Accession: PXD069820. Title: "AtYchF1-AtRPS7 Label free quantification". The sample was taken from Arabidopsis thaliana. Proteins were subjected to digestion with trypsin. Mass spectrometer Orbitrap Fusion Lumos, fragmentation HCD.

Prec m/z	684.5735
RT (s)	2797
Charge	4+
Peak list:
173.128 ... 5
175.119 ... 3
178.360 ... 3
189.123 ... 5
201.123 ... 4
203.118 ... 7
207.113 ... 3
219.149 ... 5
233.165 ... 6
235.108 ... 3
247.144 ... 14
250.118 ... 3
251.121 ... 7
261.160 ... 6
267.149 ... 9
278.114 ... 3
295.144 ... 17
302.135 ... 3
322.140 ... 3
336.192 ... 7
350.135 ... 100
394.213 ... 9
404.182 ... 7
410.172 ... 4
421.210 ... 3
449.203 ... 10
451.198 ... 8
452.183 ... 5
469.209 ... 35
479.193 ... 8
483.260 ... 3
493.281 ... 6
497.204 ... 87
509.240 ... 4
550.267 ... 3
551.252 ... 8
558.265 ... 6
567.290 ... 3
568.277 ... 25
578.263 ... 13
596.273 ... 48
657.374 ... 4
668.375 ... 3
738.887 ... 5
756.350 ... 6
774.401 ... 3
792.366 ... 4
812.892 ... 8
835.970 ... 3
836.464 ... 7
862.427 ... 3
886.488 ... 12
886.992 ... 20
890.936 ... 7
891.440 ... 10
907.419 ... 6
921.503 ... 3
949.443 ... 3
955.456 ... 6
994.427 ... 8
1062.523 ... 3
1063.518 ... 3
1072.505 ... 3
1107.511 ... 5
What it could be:
#1 LSNYNSFEGVLYC[Carbamidomethyl]RPHFDQNFK, fairly confident
Mods: carbamidomethylation on C13 | Molecular formula: C124H175N33O36S | Theoretical neutral mass: 2734.2598 Da | Explained intensity: 9% | Protein match: LIM domain-containing protein WLIM1 (WLIM1, Q94JX5) | Location: 46-67 | Stretches of unproven order: L1-S2, N3-N5, S6-F7, Y12-K22
Annotated peaks: a2 (173.128), b2 (201.123), y11²⁺ (756.350), y12²⁺ (812.892), y13²⁺ (862.427), y14²⁺ (890.936), y14²⁺ 13C (891.440), y15²⁺ (955.456), b9-H2O (994.427), y17²⁺ (1072.505)